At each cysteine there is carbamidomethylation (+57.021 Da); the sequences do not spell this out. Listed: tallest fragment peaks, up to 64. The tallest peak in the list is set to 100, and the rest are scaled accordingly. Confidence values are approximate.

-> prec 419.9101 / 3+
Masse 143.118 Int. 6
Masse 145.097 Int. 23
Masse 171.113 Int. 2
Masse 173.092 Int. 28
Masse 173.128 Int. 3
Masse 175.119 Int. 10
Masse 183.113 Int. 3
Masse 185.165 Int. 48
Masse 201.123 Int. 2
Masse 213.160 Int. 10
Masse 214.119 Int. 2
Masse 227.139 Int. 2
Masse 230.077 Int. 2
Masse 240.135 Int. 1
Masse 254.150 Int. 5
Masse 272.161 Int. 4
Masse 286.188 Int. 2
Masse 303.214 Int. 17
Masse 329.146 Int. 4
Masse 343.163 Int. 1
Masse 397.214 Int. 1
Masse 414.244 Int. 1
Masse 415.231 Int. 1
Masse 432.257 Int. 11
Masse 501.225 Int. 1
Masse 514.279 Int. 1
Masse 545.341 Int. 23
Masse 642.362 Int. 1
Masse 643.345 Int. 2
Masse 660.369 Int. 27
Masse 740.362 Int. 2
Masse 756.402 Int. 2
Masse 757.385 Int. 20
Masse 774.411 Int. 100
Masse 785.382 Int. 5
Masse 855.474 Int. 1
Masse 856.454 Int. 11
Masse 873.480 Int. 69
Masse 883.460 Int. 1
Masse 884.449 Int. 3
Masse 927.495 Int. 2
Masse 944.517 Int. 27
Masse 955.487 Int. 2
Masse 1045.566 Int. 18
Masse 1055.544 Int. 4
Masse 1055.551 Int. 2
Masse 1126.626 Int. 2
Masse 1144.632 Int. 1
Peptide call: LVTAVNDIEKR
Assignment confidence: 0.99
Modifications: none; Elemental formula: C54H96N16O18; Calculated mass: 1256.7089 Da; Intensity explained: 95%; Bonds covered: 10 of 10; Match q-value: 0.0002; Precursor neutral mass: 1256.708 Da
Matched peaks:
y6 774.411
y7 873.480
a2 185.165
internal TA 173.092
y8 944.517
y5 660.369
y4 545.341
internal TA-CO 145.097
y6-NH3 757.385
y9 1045.566
y2 303.214
y3 432.257
y7-NH3 856.454
y1 175.119
b2 213.160
internal AV-CO 143.118
internal VTA-H2O 254.150
internal VND 329.146
internal VTA 272.161
internal VT-H2O 183.113
internal VT-CO 173.128
internal AV 171.113
internal VN 214.119
internal VT 201.123
internal ND 230.077
y8-NH3 927.495
y10-H2O 1126.626
y6-H2O 756.402
y2-NH3 286.188
y5-NH3 643.345
y9-H2O 2+ 514.279
y10 1144.632
y5-H2O 642.362
y3-NH3 415.231
internal NDI 343.163
y3-H2O 414.244
y7-H2O 855.474

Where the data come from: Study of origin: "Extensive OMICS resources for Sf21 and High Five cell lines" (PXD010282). Species listed for the study: Spodoptera frugiperda and Trichoplusia ni. Sample conditions: strain: High Five; material: cells; extract: tryptic peptides, high pH reversed-phase prefractionated; method: MaxQuant Andromeda peak list, HCD FTMS. The protease used was trypsin. Processing: isotope clusters collapsed and converted to charge 1; other peaks left as measured.